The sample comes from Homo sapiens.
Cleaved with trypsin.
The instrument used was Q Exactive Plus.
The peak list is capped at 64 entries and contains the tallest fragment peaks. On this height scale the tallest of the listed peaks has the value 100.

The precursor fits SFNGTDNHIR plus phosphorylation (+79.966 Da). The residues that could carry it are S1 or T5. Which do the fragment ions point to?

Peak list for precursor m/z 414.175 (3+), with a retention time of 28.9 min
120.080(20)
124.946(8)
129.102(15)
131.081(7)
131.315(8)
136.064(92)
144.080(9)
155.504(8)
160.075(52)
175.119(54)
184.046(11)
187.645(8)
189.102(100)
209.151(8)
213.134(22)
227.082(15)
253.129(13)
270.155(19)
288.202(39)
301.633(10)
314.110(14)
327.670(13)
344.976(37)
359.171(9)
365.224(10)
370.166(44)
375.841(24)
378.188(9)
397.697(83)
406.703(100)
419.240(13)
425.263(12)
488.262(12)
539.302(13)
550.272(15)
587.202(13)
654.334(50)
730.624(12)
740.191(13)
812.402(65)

It sits on S1: S[Phospho]FNGTDNHIR. y6^2 at 378.188, y7^2 at 406.703 and y7 at 812.402 can be matched with the modification on S1, but not with it on T5.

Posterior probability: 0.99
Fragment assignments:
  406.703 y7^2
  397.697 y7-H2O^2
  812.402 y7
  175.119 y1
  654.334 y5
  288.202 y2
  213.134 y3^2
  120.080 imm F
  270.155 y4^2
  539.302 y4
  327.670 y5^2
  425.263 y3
  378.188 y6^2